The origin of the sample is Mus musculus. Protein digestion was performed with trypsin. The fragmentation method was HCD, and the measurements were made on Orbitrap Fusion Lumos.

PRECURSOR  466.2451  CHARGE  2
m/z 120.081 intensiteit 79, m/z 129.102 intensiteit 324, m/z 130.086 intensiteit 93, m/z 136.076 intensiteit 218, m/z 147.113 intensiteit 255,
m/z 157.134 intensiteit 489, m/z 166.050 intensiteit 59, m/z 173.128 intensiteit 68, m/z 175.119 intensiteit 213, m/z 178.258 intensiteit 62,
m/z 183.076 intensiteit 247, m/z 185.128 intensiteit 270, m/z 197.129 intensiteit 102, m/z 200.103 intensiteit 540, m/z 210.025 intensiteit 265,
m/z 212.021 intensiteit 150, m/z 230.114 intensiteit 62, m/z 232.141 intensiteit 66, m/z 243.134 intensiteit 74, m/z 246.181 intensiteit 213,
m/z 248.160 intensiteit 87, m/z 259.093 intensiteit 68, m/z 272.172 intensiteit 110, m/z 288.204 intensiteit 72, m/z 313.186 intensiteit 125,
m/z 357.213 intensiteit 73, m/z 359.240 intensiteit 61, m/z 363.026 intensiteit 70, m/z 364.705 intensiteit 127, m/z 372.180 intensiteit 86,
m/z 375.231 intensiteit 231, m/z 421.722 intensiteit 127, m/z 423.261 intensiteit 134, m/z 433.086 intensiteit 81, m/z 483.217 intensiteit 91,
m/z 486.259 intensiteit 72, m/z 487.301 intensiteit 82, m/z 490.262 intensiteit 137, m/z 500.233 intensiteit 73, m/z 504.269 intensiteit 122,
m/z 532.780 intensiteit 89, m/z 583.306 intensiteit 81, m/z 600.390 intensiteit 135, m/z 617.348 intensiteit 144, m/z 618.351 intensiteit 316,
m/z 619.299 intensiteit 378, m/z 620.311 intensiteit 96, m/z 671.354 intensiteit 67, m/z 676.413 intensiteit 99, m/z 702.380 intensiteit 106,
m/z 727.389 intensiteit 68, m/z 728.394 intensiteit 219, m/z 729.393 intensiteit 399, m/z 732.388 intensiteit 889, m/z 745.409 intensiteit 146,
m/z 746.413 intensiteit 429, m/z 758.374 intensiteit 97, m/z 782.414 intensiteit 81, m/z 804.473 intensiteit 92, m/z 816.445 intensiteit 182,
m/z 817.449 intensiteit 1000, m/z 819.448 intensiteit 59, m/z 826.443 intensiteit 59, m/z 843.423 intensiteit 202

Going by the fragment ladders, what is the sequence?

Precursor (2+) at m/z 466.2451: neutral mass 930.476 Da.

y series read C-terminus first; origin at water plus a proton (19.018):
y1 175.119: +156.101 = R
y2 288.204: +113.085 = L/I
y3 375.231: +87.027 = S
y4 490.262: +115.031 = D
y5 619.299: +129.037 = E
y6 732.388: +113.089 = L/I
Delta (MH+ - last y): 199.09 = perhaps A + Q (order unknown)

b series, read from the N-terminus, starting from a proton (1.007):
b2 200.103: +199.096 = perhaps A + Q (order unknown)
b3 313.186: +113.083 = L/I

That gives (199.096 Da)LEDSLR; these steps do not settle the rest. Any L could be I.

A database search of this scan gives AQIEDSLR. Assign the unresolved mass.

199.096 Da is AQ, whose residues add up to 199.096.
Its calculated mass is 930.477 Da, and the precursor gives 930.476.

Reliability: 99%
Fragment assignments: 175.119 y1 +R; 288.204 y2 +L; 375.231 y3 +S; 490.262 y4 +D; 619.299 y5 +E; 732.388 y6 +I; 200.103 b2 +AQ; 313.186 b3 +I; 843.423 y7-NH3; 421.722 y7-H2O^2; 183.076 b2-NH3